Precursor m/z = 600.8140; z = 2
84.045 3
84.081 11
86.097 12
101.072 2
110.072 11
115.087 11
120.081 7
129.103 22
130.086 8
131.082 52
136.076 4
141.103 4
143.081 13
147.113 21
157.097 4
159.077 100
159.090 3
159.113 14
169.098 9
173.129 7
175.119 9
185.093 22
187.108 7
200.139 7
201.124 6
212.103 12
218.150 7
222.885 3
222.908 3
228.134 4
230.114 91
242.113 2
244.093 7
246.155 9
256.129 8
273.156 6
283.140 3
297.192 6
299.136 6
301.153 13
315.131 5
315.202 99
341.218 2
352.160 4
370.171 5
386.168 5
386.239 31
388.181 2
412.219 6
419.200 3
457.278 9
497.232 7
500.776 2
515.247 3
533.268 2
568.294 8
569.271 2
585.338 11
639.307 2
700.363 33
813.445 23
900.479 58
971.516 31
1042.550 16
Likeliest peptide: SAAASLDQAAPAK, 99%
Mods: none | Calculated monoisotopic mass: 1199.6146 Da | Intensity explained: 82% | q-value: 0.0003 | Observed mass: 1199.613 Da
Fragment annotation: [(84.045, "imm(Q-NH3)"), (84.081, "imm(K-NH3)"), (86.097, "imm(L/I)"), (101.072, "imm(Q)"), (115.087, "internal-AA-CO"), (129.103, "y1-H2O+"), (130.086, "y1-NH3+"), (131.082, "a2+"), (141.103, "internal-AP-CO"), (143.081, "internal-AA"), (147.113, "y1+"), (159.077, "b2+"), (169.098, "internal-AP"), (200.139, "y2-H2O+"), (201.124, "y2-NH3+"), (212.103, "b3-H2O+"), (218.150, "y2+"), (230.114, "b3+"), (244.093, "internal-DQ"), (273.156, "a4+"), (283.140, "b4-H2O+"), (297.192, "y3-H2O+"), (301.153, "b4+"), (315.131, "internal-DQA"), (315.202, "y3+"), (370.171, "b5-H2O+"), (386.168, "internal-DQAA"), (386.239, "y4+"), (388.181, "b5+"), (457.278, "y5+"), (585.338, "y6+"), (700.363, "y7+"), (813.445, "y8+"), (900.479, "y9+"), (971.516, "y10+"), (1042.550, "y11+")]

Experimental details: Source species: Verticillium dahliae JR2. Recorded for this sample: strain: JR2; material: mycelium; medium: simulated xylem medium; time: 2 days; extract: GFP pull-down eluate. Proteolysis was carried out with trypsin. The data come from Q Exactive HF. Multiply charged fragments may be listed at their singly charged m/z, since the data were charge-deconvoluted.